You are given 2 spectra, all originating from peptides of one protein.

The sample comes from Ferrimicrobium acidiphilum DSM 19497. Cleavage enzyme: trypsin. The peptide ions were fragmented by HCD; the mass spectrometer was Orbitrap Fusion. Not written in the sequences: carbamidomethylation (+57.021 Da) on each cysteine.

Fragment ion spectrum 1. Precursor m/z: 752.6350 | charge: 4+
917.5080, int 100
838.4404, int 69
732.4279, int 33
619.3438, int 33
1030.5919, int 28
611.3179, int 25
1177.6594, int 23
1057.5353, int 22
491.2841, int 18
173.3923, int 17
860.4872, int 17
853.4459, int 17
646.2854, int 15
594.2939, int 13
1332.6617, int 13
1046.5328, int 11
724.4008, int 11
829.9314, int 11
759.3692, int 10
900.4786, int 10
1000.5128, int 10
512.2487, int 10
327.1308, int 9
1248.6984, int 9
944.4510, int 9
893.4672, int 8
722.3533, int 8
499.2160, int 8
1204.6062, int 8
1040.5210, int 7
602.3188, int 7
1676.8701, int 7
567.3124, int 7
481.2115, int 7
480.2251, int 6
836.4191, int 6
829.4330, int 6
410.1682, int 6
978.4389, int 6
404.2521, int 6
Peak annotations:
327.1308 → int PND
404.2521 → y4
480.2251 → int FGFQ
481.2115 → int EFGF
491.2841 → y5
499.2160 → int PNDTA
512.2487 → b6
567.3124 → int PGAVLE
594.2939 → b7-NH3
602.3188 → y6-NH3
611.3179 → b7
619.3438 → y6
646.2854 → int PNDTAF
724.4008 → b8
732.4279 → y7
829.4330 → y16-H2O 2+
829.9314 → y16-NH3 2+
836.4191 → b9-NH3
838.4404 → y16 2+
853.4459 → b9
860.4872 → y8
893.4672 → y17-H2O 2+
900.4786 → y9-NH3
917.5080 → y9
1000.5128 → b10
1030.5919 → y10
1057.5353 → b11
1177.6594 → y11
1204.6062 → b12
1248.6984 → y12
1332.6617 → b13
Rank 1: ATNPGAVLEFGFQPNDTAFLGQLQSSGIK
P(correct): 0.99
Also possible: none found

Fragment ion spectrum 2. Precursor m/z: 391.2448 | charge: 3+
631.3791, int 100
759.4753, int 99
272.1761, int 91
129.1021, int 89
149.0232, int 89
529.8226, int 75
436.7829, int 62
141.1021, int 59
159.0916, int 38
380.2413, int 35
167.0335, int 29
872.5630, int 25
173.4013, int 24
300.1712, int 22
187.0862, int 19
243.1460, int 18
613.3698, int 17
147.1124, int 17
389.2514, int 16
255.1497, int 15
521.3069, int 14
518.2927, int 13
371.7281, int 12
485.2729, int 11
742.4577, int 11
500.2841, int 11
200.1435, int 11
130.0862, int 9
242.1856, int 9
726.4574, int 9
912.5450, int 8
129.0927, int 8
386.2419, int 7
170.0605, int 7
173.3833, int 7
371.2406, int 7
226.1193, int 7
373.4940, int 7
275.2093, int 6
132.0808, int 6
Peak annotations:
129.1021 → y1-H2O
130.0862 → y1-NH3
147.1124 → y1
159.0916 → imm(W)
242.1856 → int IK
243.1460 → int NK
272.1761 → a2
275.2093 → y2
300.1712 → b2
371.2406 → y3-H2O
371.7281 → y6-NH3 2+
380.2413 → y6 2+
389.2514 → y3
436.7829 → y7 2+
485.2729 → int KLEN
500.2841 → y4-H2O
518.2927 → y4
521.3069 → y8-NH3 2+
529.8226 → y8 2+
613.3698 → y5-H2O
631.3791 → y5
759.4753 → y6
872.5630 → y7
Rank 1: LWIKLENKK
P(correct): 0.99
Also possible: none found

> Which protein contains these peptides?
Leucine-specific-binding protein (livK, A0A0D8FQH3).

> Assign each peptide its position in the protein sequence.
LWIKLENKK (68-76), ATNPGAVLEFGFQPNDTAFLGQLQSSGIK (238-266).

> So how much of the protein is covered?
The covered part amounts to 38 of 421 residues (9%).